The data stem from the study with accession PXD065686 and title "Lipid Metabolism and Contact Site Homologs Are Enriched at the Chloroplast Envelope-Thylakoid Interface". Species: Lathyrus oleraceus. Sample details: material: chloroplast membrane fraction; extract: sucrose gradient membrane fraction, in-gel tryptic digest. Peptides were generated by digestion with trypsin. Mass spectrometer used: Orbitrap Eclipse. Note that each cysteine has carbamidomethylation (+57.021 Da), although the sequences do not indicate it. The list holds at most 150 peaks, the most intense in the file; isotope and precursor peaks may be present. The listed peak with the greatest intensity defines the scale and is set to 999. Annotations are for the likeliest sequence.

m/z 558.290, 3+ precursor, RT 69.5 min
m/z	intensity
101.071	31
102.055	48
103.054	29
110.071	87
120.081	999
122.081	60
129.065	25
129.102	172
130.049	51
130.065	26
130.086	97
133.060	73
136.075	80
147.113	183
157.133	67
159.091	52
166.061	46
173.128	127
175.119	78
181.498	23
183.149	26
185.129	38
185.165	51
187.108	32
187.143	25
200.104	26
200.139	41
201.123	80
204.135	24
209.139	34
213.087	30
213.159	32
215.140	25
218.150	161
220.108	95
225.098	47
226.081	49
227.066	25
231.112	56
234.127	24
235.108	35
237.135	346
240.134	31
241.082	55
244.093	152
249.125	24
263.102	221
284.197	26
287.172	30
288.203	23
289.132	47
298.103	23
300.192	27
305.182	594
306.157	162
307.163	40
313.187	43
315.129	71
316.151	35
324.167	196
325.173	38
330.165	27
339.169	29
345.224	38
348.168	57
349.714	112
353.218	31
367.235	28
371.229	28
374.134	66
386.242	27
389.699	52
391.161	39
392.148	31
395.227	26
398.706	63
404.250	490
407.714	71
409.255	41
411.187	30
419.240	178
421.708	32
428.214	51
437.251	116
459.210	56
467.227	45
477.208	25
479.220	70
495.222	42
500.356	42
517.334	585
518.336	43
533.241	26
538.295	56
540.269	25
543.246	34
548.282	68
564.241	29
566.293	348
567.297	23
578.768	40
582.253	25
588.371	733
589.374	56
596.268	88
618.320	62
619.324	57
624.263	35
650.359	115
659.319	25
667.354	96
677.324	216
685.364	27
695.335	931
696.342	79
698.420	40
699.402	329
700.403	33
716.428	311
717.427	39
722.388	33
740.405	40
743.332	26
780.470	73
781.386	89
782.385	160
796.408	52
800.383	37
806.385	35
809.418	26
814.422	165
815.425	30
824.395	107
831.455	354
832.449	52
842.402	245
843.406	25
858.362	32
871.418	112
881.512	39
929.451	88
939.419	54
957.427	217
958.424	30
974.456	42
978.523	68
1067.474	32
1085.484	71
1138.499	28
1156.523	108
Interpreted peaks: y1 +K 147.113; y2 +A 218.150; y3 +S 305.182; y4 +V 404.250; y5 +L 517.334; y6 +A 588.371; y7 +Q 716.428; y8 +D 831.455; y9 +F 978.523; b2 +VH 237.135; b3 +S 324.167; b4 +I 437.251; b5 +E 566.293; b6 +E 695.335; b6++ 348.168; b7 +F 842.402; b7++ 421.708; b8 +D 957.427; b8++ 479.220; b9 +Q 1085.484; b9++ 543.246; b10 +A 1156.523; b10++ 578.768; y1-H2O 129.102; y1-NH3 130.086; y2-H2O 200.139; y2-NH3 201.123; y3-H2O 287.172; y4-H2O 386.242; y7-H2O 698.420; y7-NH3 699.402; y7-H2O++ 349.714; y8-NH3 814.422; y8-NH3++ 407.714; b3-H2O 306.157; b4-H2O 419.240; b5-H2O 548.282; b6-H2O 677.324; b6-H2O++ 339.169; b7-H2O 824.395; b8-H2O 939.419; b9-H2O 1067.474; a2 209.139; a4 409.255; a5 538.295; internal AL-CO 157.133; internal AL 185.129; internal LV-CO 185.165; internal VS 187.108; internal QA 200.104; internal LV 213.159; internal HS 225.098; internal FD-CO 235.108; internal DQ 244.093; internal FD 263.102; internal ALV 284.197; internal LVS 300.192; internal QAL 313.187; internal DQA 315.129; internal SIE 330.165; internal ALVS 371.229; internal EFD-H2O 374.134; internal FDQ 391.161; internal EFD 392.148; internal DQAL 428.214; internal SIEE 459.210; internal HSIE 467.227; imm Q 101.071; imm E 102.055; imm H 110.071; imm F 120.081; b3-H2O isotope 307.163; b3 isotope 325.173; y5 isotope 518.336; b5 isotope 567.297; y6 isotope 589.374; b6 isotope 696.342; y7-NH3 isotope 700.403; y7 isotope 717.427; y8-NH3 isotope 815.425; b7 isotope 843.406; b8 isotope 958.424
Top candidate: VHSIEEFDQALVSAK - 95%
Mods: none | Chemical formula: C74H117N19O25 | Calculated monoisotopic mass: 1671.8468 Da | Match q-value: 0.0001 | Species: Pisum sativum | Order taken from the database: V1-H2